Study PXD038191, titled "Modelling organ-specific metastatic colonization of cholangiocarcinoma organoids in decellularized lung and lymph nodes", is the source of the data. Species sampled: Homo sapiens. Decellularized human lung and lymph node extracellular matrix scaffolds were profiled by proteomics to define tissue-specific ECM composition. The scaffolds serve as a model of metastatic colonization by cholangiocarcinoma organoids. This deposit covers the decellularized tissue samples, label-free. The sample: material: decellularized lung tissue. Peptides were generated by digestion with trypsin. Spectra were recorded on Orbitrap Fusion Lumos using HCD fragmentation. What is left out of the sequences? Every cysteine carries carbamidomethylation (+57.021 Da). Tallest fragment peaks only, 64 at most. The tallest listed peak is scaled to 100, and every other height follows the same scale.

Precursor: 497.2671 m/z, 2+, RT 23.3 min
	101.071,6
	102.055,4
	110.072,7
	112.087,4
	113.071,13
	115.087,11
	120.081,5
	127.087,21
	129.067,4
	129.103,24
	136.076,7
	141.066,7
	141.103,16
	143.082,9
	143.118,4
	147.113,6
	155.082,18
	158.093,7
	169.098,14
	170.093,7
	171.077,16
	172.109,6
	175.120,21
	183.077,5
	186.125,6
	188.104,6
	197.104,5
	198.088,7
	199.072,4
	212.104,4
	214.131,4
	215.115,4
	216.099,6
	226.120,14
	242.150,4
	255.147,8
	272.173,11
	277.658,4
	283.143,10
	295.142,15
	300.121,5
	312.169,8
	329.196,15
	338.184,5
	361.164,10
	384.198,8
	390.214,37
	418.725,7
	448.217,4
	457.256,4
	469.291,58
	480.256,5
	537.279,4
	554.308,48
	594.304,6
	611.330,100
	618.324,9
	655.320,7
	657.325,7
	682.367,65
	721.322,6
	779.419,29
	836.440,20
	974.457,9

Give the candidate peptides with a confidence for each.
GPREPGPAGR
Probability correct: 0.98
Runners-up: n/a

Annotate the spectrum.
imm(E) at 102.055, imm(R-17) at 112.087, a2 at 127.087, b2 at 155.082, y1-17 at 158.093, y1 at 175.120, y2-18 at 214.131, y2-17 at 215.115, y6(2+) at 277.658, y5 at 457.256, b5 at 537.279, y6 at 554.308, b6 at 594.304